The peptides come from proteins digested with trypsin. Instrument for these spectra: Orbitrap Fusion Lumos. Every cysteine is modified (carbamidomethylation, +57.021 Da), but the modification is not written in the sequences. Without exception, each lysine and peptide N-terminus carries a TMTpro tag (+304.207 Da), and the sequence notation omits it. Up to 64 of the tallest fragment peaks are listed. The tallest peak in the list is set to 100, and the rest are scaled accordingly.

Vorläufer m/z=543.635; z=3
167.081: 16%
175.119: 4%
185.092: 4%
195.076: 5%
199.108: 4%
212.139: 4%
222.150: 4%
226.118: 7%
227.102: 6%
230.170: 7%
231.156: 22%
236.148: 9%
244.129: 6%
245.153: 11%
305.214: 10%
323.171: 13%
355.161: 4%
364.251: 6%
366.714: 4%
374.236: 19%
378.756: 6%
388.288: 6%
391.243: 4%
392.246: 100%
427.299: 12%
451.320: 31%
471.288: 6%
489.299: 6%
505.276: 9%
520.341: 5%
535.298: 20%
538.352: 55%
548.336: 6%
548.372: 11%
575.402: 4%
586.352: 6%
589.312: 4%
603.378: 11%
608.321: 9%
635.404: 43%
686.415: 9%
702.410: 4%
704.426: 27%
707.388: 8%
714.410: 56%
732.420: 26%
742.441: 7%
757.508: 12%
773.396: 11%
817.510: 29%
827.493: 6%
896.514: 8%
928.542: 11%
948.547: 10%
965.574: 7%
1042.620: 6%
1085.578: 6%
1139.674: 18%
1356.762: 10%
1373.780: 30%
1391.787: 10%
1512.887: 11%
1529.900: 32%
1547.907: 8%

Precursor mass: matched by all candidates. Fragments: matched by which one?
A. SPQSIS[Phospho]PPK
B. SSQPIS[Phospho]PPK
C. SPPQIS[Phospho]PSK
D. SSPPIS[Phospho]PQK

C, sequence SPPQIS[Phospho]PSK.

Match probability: 99%
What each peak is:
b1: 392.246
b4: 714.410
y2: 538.352
y3: 635.404
y1: 451.320
y5-H3PO4: 817.510
y4-H3PO4: 704.426
y8-H3PO4: 1139.674
internal-PS-H2O: 167.081
internal-PPQ: 323.171
whole tag: 305.214
a4: 686.415
b6-H3PO4: 896.514
internal-PQ: 226.118
y7-H3PO4: 1042.620
b3: 586.352
b2-H2O: 471.288
a1: 364.251
b2: 489.299
b5: 827.493
y2-H2O: 520.341
internal-PS: 185.092